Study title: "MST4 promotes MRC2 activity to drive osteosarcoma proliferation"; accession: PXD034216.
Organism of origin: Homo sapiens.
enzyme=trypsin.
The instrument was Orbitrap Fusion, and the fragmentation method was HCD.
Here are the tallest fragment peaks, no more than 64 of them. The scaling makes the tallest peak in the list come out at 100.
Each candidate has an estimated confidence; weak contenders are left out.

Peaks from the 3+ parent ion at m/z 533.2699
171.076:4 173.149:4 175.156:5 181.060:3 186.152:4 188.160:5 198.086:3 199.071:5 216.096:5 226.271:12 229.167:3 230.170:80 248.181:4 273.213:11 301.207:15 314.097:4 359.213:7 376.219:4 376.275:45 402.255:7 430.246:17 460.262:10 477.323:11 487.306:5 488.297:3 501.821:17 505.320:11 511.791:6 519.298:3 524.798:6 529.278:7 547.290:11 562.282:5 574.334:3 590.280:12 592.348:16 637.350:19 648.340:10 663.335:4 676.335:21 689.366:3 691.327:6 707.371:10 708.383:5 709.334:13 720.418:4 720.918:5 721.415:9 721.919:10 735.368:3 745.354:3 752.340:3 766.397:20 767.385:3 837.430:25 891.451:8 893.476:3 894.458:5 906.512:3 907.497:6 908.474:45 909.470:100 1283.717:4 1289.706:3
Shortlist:
- (tmt)-ETSESQDSEK(tmt) [firm, 99%]
Calculated mass: 1596.7885 Da
Backbone bonds with an ion: 8 of 9
Protein: Small ribosomal subunit protein mS31 (MRPS31, Q92665)
Taxon: Homo sapiens
Order not shown by the fragments: S5-Q6
Fragment matches: {"tag ion": 230.17, "y1": 376.28, "b4": 676.34, "y3": 592.35, "y2": 505.32, "b3": 547.29, "y4": 707.37, "a4": 648.34, "b2": 460.26, "b3-H2O": 529.28, "b1": 359.21, "y2-H2O": 487.31, "y2-NH3": 488.30, "b5-H2O": 745.35, "y3-H2O": 574.33, "a3": 519.30, "y4-H2O": 689.37}